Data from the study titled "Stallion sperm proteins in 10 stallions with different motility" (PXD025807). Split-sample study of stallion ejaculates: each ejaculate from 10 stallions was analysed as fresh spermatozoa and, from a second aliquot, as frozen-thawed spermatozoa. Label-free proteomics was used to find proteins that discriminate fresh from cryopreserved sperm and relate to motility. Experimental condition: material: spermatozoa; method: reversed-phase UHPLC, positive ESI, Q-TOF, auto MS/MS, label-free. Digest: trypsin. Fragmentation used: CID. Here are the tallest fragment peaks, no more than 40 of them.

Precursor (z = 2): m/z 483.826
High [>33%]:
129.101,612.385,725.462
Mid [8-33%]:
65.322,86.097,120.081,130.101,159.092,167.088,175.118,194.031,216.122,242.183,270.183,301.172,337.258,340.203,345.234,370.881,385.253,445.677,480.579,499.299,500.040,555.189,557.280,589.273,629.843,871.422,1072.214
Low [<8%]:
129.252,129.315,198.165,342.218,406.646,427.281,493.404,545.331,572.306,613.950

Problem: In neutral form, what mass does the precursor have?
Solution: 965.637 Da, obtained as 2 × (m/z − 1.00728).

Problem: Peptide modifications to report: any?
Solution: No, none.

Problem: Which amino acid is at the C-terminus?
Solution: R (arginine).

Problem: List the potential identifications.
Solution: {"LKLINPLR": 0.99}

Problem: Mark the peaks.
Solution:
mz,ion
86.10,immonium L/I
175.12,y(1)
242.18,b(2)
337.26,b(3)-H2O
385.25,y(3)
427.28,y(7)²⁺
499.30,y(4)
612.39,y(5)
725.46,y(6)

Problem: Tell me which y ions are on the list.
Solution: y1, y3, y4, y5, y6 and y7.

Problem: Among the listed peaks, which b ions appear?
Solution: b2.

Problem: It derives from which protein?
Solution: Actin-like protein 7A (ACTL7A, F6R304), residues 142 to 149.